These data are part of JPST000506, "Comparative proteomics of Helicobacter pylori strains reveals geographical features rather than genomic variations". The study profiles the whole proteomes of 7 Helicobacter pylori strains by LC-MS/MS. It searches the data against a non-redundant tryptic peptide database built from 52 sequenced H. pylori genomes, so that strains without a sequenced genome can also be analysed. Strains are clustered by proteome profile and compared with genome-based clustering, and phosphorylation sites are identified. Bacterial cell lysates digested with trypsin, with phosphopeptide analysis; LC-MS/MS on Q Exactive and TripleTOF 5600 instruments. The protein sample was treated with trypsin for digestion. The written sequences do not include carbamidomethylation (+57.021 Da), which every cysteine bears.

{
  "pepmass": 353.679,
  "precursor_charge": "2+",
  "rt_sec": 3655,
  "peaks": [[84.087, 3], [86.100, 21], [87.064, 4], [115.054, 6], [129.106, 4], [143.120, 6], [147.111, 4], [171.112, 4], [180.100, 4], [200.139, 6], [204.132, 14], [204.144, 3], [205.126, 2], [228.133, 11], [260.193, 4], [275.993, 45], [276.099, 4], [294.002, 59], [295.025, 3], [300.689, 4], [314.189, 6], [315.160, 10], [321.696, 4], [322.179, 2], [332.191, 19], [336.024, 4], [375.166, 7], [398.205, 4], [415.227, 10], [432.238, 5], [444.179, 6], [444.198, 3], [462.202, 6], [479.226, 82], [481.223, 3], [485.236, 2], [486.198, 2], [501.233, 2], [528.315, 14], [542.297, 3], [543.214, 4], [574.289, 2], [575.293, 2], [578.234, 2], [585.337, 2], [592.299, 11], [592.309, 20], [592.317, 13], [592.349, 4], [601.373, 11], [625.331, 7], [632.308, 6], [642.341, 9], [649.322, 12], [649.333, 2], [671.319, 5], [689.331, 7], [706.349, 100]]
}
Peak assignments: 147.111 (y1); 204.132 (y2); 332.191 (y3); 479.226 (y4); 592.309 (y5); 649.333 (y6); 228.133 (b3); 375.166 (b4); 315.160 (y3-NH3); 415.227 (y4-CH4SO); 462.202 (y4-NH3); 632.308 (y6-NH3); 486.198 (b5-NH3); 543.214 (b6-NH3); 200.139 (a3); 706.349 (p)
Best candidate: GGLM[Oxidation]QGK
Est. probability: 99%
Also possible: none
Monoisotopic mass: 705.3480 Da
Cleavages seen: 6 of 6
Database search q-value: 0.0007
Precursor neutral mass: 705.343 Da
Residues whose order the peaks leave open: none